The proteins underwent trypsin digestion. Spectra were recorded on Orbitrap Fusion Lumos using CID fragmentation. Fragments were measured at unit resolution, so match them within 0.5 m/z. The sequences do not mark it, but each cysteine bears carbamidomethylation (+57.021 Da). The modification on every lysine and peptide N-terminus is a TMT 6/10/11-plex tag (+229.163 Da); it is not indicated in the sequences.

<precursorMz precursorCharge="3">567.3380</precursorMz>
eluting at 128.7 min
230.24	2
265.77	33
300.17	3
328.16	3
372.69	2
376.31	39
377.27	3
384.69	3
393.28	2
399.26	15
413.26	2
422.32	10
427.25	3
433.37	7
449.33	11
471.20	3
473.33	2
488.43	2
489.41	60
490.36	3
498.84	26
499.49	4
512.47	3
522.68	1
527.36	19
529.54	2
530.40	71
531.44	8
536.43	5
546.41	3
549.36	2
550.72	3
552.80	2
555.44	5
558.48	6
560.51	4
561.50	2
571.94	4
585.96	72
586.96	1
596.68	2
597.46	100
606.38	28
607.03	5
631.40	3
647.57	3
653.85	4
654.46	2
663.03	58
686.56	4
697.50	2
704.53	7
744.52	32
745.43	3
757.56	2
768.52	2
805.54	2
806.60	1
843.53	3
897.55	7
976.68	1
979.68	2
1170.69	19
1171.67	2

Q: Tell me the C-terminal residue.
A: Lysine (K).

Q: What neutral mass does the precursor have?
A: Neutral mass = 3 × (m/z − 1.00728) = 1698.992 Da.

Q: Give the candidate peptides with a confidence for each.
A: EPGLAAEVGSALK
Certainty: 99%

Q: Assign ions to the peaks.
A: 376.31 -> y1, 377.27 -> y1 M+1, 449.33 -> b7(2+), 489.41 -> y2, 490.36 -> y2 M+1, 498.84 -> b8(2+), 527.36 -> b9(2+), 560.51 -> y3, 597.46 -> b11-18(2+), 606.38 -> b11(2+), 647.57 -> y4, 663.03 -> b12(2+), 686.56 -> y5-18, 697.50 -> b5, 704.53 -> y5, 768.52 -> b6, 897.55 -> b7, 1170.69 -> y10-17, 1171.67 -> y10-17 M+1